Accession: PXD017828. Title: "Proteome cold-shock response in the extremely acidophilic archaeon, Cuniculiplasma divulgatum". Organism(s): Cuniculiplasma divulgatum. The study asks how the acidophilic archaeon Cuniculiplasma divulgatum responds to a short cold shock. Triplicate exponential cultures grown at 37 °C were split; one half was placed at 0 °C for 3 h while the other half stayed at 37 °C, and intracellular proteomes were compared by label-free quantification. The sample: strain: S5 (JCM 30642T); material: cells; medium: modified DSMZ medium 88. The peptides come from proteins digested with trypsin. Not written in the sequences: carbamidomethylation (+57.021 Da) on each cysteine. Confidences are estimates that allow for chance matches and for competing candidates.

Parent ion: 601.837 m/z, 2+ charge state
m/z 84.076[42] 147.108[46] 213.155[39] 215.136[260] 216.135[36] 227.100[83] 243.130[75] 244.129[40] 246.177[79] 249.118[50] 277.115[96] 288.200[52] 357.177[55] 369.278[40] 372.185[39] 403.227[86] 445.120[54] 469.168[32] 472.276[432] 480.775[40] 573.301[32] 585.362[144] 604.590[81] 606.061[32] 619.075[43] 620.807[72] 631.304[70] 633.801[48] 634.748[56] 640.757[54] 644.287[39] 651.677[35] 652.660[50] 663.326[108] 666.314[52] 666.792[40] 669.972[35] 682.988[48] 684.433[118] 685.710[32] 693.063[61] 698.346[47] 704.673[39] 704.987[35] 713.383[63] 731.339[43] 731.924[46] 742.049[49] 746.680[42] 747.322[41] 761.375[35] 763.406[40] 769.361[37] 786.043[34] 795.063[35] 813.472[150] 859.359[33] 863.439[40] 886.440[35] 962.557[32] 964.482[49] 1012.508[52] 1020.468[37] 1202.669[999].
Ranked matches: {"EIFEVIPEVK": "99%"}
Molecular formula: C57H91N11O17
Calculated monoisotopic mass: 1201.6594 Da
Explained intensity: 49%
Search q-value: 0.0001
Organism: Cuniculiplasma divulgatum
Neutral mass: 1201.659 Da
Assignments: y(2) 246.177, y(4) 472.276, y(5) 585.362, y(6) 684.433, y(7) 813.472, y(8)++ 480.775, b(2) 243.130, b(3)-H2O 372.185, b(6)-H2O 713.383, a(2) 215.136, p 1202.669